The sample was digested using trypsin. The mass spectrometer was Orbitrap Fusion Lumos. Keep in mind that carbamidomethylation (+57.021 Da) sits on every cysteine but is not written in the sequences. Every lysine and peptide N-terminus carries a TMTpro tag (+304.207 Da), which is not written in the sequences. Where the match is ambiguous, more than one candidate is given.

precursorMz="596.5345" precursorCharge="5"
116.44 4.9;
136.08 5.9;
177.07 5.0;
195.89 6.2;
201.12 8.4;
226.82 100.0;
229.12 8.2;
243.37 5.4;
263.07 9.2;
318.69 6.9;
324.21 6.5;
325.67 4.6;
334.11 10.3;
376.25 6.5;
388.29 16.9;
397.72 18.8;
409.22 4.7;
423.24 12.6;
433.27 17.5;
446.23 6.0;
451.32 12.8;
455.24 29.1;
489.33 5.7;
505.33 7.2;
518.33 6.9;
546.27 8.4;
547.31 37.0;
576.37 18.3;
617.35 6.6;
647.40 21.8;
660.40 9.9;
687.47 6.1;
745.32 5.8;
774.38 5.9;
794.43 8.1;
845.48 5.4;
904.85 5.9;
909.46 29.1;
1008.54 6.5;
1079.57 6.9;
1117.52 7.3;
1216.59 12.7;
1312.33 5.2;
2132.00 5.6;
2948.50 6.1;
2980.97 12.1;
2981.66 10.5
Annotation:
mz,ion
409.22,y3+
546.27,y4+
774.38,y6+
1117.52,y9+
1216.59,y10+
433.27,b1+
547.31,b2+
660.40,b3+
136.08,Imm-Y
Proposed sequence: QNLLDIESLKVDDLDIHAYR, 0.90
Formula: C120[13C]14H218N30[15N]4O41
Theoretical neutral mass: 2977.6370 Da
Mass error: -0.3 ppm
Observed mass: 2977.636 Da